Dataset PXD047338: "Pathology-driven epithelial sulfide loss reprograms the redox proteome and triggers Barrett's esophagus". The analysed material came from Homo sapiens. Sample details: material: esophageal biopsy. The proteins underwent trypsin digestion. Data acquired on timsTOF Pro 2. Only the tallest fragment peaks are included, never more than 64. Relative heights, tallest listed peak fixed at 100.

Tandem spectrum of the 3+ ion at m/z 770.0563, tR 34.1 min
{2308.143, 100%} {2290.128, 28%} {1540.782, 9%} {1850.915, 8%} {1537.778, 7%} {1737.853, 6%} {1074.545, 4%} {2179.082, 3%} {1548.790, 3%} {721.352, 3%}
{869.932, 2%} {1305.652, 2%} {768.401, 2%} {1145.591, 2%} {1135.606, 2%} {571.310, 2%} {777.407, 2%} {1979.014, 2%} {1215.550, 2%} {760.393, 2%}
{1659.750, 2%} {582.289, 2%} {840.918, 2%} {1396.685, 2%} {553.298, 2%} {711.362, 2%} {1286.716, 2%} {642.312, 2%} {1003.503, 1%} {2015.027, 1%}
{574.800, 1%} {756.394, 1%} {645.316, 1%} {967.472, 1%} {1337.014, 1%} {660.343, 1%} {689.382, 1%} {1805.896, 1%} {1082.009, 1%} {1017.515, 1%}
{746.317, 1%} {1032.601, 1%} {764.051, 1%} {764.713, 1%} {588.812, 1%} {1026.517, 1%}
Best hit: EAEKLGQGVNHAADQAGKEVEK
Assignment confidence: 99%
Formula: C96H158N30O36
Precursor error: +0.7 ppm
Share of listed intensity explained: 65%
Bonds covered: 13 of 21
Taxon: Homo sapiens
Observed mass: 2307.147 Da
Order taken from the database: A2-E3, G8-V9, D14-A16, G17-E19, V20-K22
Annotation:
{2308.143, 100%}[p] {2290.128, 28%}[unassigned] {1540.782, 9%}[unassigned] {1850.915, 8%}[y18] {1537.778, 7%}[unassigned] {1737.853, 6%}[y17] {1074.545, 4%}[y10] {2179.082, 3%}[y21] {1548.790, 3%}[unassigned] {721.352, 3%}[unassigned]
{869.932, 2%}[unassigned] {1305.652, 2%}[b13] {768.401, 2%}[unassigned] {1145.591, 2%}[y11] {1135.606, 2%}[unassigned] {571.310, 2%}[b5] {777.407, 2%}[unassigned] {1979.014, 2%}[y19] {1215.550, 2%}[unassigned] {760.393, 2%}[unassigned]
{1659.750, 2%}[b17-NH3] {582.289, 2%}[b11²⁺] {840.918, 2%}[y16²⁺] {1396.685, 2%}[y13] {553.298, 2%}[b5-H2O] {711.362, 2%}[unassigned] {1286.716, 2%}[unassigned] {642.312, 2%}[unassigned] {1003.503, 1%}[y9] {2015.027, 1%}[b20-H2O]
{574.800, 1%}[unassigned] {756.394, 1%}[b7] {645.316, 1%}[unassigned] {967.472, 1%}[b19²⁺] {1337.014, 1%}[unassigned] {660.343, 1%}[y19³⁺] {689.382, 1%}[y6] {1805.896, 1%}[unassigned] {1082.009, 1%}[unassigned] {1017.515, 1%}[unassigned]
{746.317, 1%}[unassigned] {1032.601, 1%}[unassigned] {764.051, 1%}[p-H2O³⁺] {764.713, 1%}[unassigned] {588.812, 1%}[unassigned] {1026.517, 1%}[b10]